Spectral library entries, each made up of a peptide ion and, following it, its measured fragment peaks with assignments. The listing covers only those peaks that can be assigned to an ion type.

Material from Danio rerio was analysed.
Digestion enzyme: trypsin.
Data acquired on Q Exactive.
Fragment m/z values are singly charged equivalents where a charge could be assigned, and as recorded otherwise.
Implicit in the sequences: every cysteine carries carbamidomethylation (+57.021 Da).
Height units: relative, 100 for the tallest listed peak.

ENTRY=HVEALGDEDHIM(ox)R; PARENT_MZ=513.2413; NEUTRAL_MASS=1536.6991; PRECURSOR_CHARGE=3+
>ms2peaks
{102.055, 11.1%} immonium E
{110.072, 100.0%} immonium H
{112.087, 2.5%} immonium R-NH3
{158.092, 4.4%} y1-NH3
{175.119, 20.5%} y1
{209.140, 58.9%} a2
{237.135, 37.3%} b2
{258.157, 7.8%} y2-CH4SO
{286.140, 3.4%} int(LGD)
{300.155, 11.1%} int(VEA)
{312.165, 2.2%} y5-CH4SO++
{322.153, 7.1%} y2
{344.165, 3.6%} y5++
{348.166, 10.0%} b3-H2O
{366.176, 4.2%} b3
{371.239, 9.3%} y3-CH4SO
{435.238, 9.7%} y3
{437.213, 11.0%} b4
{508.299, 22.2%} y4-CH4SO
{550.298, 3.1%} b5
{572.297, 9.9%} y4
{586.771, 2.9%} y10++
{623.328, 5.5%} y5-CH4SO
{642.289, 3.8%} y11-H2O++
{642.783, 2.7%} y11-NH3++
{687.324, 2.9%} y5
{722.346, 8.7%} b7
{798.356, 5.5%} y6-H2O
{799.338, 7.5%} y6-NH3
{924.417, 29.3%} y8-CH4SO
{966.411, 6.7%} b9
{988.416, 19.5%} y8
{1037.499, 6.3%} y9-CH4SO
{1075.476, 3.5%} a10
{1101.493, 8.3%} y9
{1103.480, 7.3%} b10
{1237.582, 8.8%} y11-CH4SO
{1301.579, 6.8%} y11
{1537.703, 49.6%} p
END
ID confidence: 99%

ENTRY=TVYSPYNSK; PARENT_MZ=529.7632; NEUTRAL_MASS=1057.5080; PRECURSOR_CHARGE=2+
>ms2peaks
{129.102, 26.9%} y1-H2O
{130.086, 10.4%} y1-NH3
{136.076, 27.9%} immonium Y
{147.113, 18.0%} y1
{173.128, 100.0%} a2
{183.113, 2.7%} b2-H2O
{201.123, 23.6%} b2
{234.145, 2.6%} y2
{348.189, 8.4%} y3
{375.167, 3.4%} int(PYN)
{462.194, 2.8%} int(SPYN)
{590.289, 2.2%} y5-H2O
{591.274, 2.5%} y5-NH3
{608.302, 31.7%} y5
{695.334, 12.1%} y6
{858.397, 34.5%} y7
END
ID confidence: 99%

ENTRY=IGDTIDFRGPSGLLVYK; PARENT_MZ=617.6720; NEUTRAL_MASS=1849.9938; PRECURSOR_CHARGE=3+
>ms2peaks
{120.081, 57.5%} immonium F
{129.102, 23.5%} y1-H2O
{130.086, 16.4%} y1-NH3
{136.076, 100.0%} immonium Y
{143.118, 12.5%} a2
{147.113, 34.6%} y1
{171.113, 15.9%} b2
{286.140, 5.4%} b3
{310.175, 27.5%} y2
{387.185, 3.2%} b4
{409.245, 3.0%} y3
{840.949, 9.9%} y15++
{1351.734, 16.1%} y12
{1565.865, 19.3%} y14
{1737.912, 68.0%} y16
END
ID confidence: 99%

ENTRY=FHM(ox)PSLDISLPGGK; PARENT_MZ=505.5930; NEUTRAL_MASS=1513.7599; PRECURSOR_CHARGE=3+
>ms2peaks
{110.071, 6.9%} immonium H
{120.081, 42.2%} immonium F
{127.087, 1.8%} int(PG-CO)
{129.102, 21.0%} y1-H2O
{130.086, 6.8%} y1-NH3
{147.113, 11.9%} y1
{155.081, 10.3%} int(PG)
{157.097, 3.2%} int(PS-CO)
{173.128, 9.8%} int(SL-CO)
{179.607, 3.4%} y4++
{183.113, 3.2%} int(SL-H2O)
{185.092, 2.2%} int(PS)
{186.123, 2.0%} y2-H2O
{187.108, 1.9%} y2-NH3
{201.123, 19.7%} int(SL)
{204.133, 8.4%} y2
{212.103, 5.1%} int(PGG)
{229.118, 6.0%} int(LD)
{245.096, 2.6%} int(M(ox)P)
{261.156, 10.4%} y3
{285.103, 1.8%} int(HM(ox))
{285.134, 18.9%} b2
{299.625, 7.3%} b5-H2O++
{340.196, 7.1%} y4-H2O
{358.208, 100.0%} y4
{368.171, 9.2%} b3-CH4SO
{413.204, 2.2%} int(PSLD)
{422.686, 1.4%} b7++
{432.170, 26.9%} b3
{471.292, 11.0%} y5
{522.744, 1.9%} b9++
{558.324, 37.9%} y6
{588.259, 11.2%} a5
{598.240, 6.3%} b5-H2O
{616.253, 11.9%} b5
{671.406, 8.5%} y7
{729.335, 4.1%} b6
{780.365, 5.4%} b7-CH4SO
{786.435, 10.9%} y8
{844.363, 17.6%} b7
{1026.472, 2.0%} b9-H2O
END
ID confidence: 99%

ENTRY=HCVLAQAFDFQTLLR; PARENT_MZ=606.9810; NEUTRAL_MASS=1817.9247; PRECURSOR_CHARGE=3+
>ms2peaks
{101.071, 11.1%} immonium Q
{110.072, 11.9%} immonium H
{112.087, 2.5%} immonium R-NH3
{120.081, 100.0%} immonium F
{158.092, 3.3%} y1-NH3
{175.119, 32.2%} y1
{187.144, 2.0%} int(TL-CO)
{191.117, 4.3%} int(AF-CO)
{200.103, 4.9%} int(AQ)
{215.139, 3.2%} int(TL)
{219.113, 2.6%} int(AF)
{235.107, 10.3%} int(FD-CO)
{263.102, 7.9%} int(FD)
{276.134, 2.9%} int(FQ)
{288.203, 7.7%} y2
{298.097, 9.6%} b2
{334.139, 2.3%} int(AFD)
{379.154, 3.9%} b3-H2O
{390.696, 1.8%} b7++
{397.165, 12.6%} b3
{401.287, 3.5%} y3
{502.334, 15.6%} y4
{510.249, 23.8%} b4
{581.286, 26.3%} b5
{612.379, 2.0%} y5-H2O
{613.370, 3.5%} y5-NH3
{630.395, 14.5%} y5
{709.342, 26.3%} b6
{752.382, 2.4%} a7
{763.351, 2.5%} b7-NH3
{777.463, 23.5%} y6
{780.385, 15.5%} b7
{892.481, 33.9%} y7
{1039.551, 18.5%} y8
{1110.590, 6.2%} y9
END
ID confidence: 99%

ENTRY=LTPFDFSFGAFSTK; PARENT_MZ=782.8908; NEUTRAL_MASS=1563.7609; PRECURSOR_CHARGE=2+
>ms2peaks
{120.081, 61.8%} immonium F
{129.102, 29.3%} y1-H2O
{130.086, 18.0%} y1-NH3
{147.113, 51.6%} y1
{187.144, 27.0%} a2
{197.128, 7.6%} b2-H2O
{215.139, 31.5%} b2
{248.160, 11.8%} y2
{276.134, 6.1%} int(FGA)
{294.180, 4.9%} b3-H2O
{335.194, 20.8%} y3
{360.155, 63.8%} int(PFD)
{363.166, 4.4%} int(SFGA)
{482.256, 15.0%} y4
{553.298, 4.9%} y5
{610.319, 16.9%} y6
{757.384, 18.6%} y7
{844.422, 51.7%} y8
{991.487, 44.5%} y9
{1088.497, 4.3%} y10-H2O
{1106.512, 81.4%} y10
{1253.583, 47.5%} y11
{1350.634, 100.0%} y12
END
ID confidence: 99%